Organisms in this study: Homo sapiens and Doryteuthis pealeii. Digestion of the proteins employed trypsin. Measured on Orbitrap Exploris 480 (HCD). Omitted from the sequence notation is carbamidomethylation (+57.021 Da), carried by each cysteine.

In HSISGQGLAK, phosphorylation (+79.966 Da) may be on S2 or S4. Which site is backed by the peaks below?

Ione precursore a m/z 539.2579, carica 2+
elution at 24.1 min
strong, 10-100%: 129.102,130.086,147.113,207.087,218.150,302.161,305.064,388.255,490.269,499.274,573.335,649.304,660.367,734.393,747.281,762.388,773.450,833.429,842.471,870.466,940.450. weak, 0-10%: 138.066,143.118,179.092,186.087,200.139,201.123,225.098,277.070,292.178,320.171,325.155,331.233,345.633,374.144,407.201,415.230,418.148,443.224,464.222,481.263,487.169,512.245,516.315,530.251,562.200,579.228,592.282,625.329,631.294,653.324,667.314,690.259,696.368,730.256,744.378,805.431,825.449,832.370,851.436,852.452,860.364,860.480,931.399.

The evidence from b2 at 305.064, y7 at 660.367 and y8 at 773.450 fits S2 and not S4. The site of modification is S2; the peptide is HS[+79.9663]ISGQGLAK.

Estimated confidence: near certain
Annotation: 129.102: y1-H2O | 130.086: y1-NH3 | 147.113: y1 | 186.087: internal GQ | 200.139: y2-H2O | 201.123: y2-NH3 | 207.087: b2-H3PO4 | 218.150: y2 | 277.070: a2 | 305.064: b2 | 320.171: b3-H3PO4 | 325.155: b7-H3PO4^2 | 331.233: y3 | 345.633: b6^2 | 374.144: b7^2 | 388.255: y4 | 407.201: b4-H3PO4 | 418.148: b3 | 464.222: b5-H3PO4 | 487.169: b4-H2O | 490.269: parent-H3PO4^2 | 516.315: y5 | 530.251: parent-H2O^2 | 562.200: b5 | 573.335: y6 | 592.282: b6-H3PO4 | 649.304: b7-H3PO4 | 660.367: y7 | 690.259: b6 | 730.256: b7-NH3 | 747.281: b7 | 762.388: b8-H3PO4 | 773.450: y8 | 832.370: a8 | 833.429: b9-H3PO4 | 842.471: y9-H3PO4 | 860.364: b8 | 931.399: b9 | 940.450: y9